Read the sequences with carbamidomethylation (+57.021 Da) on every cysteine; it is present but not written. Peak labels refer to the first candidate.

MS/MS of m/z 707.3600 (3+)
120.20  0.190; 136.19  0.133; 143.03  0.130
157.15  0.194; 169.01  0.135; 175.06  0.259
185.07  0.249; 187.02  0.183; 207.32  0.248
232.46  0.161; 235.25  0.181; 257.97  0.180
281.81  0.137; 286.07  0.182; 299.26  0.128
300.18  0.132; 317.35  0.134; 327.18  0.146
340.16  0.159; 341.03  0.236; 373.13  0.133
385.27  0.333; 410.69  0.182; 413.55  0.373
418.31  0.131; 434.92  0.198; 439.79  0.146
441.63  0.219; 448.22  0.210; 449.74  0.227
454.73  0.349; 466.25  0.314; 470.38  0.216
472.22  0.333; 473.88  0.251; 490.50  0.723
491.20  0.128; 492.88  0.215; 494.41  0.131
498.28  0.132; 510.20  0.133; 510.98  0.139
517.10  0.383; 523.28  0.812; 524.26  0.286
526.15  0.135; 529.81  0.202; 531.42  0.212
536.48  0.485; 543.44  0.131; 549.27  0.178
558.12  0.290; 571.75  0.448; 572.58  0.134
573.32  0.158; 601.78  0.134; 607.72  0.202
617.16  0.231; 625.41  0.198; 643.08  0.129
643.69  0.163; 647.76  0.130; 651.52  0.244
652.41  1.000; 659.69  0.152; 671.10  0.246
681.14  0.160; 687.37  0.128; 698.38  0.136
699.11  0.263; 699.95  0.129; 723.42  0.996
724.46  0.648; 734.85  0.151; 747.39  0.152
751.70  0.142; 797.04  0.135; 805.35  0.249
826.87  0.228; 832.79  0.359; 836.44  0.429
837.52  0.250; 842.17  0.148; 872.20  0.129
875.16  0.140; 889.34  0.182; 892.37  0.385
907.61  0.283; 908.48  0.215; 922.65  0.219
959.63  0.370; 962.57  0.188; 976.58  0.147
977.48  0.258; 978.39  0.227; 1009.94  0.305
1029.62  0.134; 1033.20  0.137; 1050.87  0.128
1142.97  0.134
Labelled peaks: 175.06 is y1 +R | 466.25 is y3 +YQ | 523.28 is y4 +G | 652.41 is y5 +E | 723.42 is y6 +A | 836.44 is y7 +L | 907.61 is y8 +A | 235.25 is b2 +YA | 536.48 is b10^2 | 571.75 is b11^2 +A | 643.08 is b13^2 +AA | 734.85 is b15^2 +LA | 157.15 is y1-H2O | 448.22 is y3-H2O | 136.19 is immonium Y | 524.26 is y4 13C | 837.52 is y7 13C
Rank 1: YAPIDATPEIAAALAEGYQR (90%)
Error: -0.2 ppm | Backbone bonds with an ion: 10 of 19 | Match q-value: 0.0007 | Measured neutral mass: 2119.058 Da

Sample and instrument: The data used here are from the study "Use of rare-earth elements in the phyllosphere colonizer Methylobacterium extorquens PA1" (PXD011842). Source organism: Methylorubrum extorquens PA1. Sample details: strain: PA1; material: bacterial cells. The enzyme used for digestion was trypsin. Spectra from Orbitrap Fusion, fragmentation method HCD. Fragment tolerance: 0.5 m/z.